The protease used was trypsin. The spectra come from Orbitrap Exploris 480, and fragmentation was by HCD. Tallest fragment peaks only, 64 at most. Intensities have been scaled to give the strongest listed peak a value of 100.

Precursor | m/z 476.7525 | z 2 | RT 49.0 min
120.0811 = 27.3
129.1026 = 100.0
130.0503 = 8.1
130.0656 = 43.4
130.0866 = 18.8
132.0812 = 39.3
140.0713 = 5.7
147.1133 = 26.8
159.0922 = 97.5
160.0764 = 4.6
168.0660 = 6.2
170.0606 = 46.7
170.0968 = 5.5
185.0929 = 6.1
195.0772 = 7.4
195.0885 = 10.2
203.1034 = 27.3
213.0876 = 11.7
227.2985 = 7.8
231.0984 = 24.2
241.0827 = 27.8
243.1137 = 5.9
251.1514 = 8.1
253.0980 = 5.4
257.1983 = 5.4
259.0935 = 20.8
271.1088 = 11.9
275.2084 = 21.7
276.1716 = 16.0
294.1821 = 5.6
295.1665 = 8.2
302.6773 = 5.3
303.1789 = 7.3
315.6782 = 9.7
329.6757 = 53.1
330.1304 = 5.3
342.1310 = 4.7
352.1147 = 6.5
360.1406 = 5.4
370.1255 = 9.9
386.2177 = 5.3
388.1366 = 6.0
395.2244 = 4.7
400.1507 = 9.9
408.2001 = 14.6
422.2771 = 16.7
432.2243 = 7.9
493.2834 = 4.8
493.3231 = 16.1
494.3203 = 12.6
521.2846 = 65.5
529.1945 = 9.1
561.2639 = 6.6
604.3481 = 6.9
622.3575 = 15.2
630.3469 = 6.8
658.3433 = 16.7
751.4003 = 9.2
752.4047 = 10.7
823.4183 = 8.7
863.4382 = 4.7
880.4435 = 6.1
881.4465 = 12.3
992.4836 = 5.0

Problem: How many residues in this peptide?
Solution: 8 residues long.

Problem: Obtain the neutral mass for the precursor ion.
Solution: Result 951.490 Da; calc: (m/z − 1.00728) × 2.

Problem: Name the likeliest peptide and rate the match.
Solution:
1. HGNVLHLY, high

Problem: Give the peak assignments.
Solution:
m/z 521.2846: b5
m/z 329.6757: b6^2
m/z 658.3433: b6
m/z 408.2001: b4
m/z 195.0885: b2
m/z 295.1665: y2
m/z 432.2243: y3
m/z 630.3469: a6
m/z 386.2177: b7^2

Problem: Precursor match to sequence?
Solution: That is an error of -2.3 ppm, since the calculated m/z is 476.7536.

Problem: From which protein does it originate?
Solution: Methylcrotonoyl-CoA carboxylase subunit alpha, mitochondrial (MCCA, Q42523), residues 254 to 261 (shared; other genes: 2).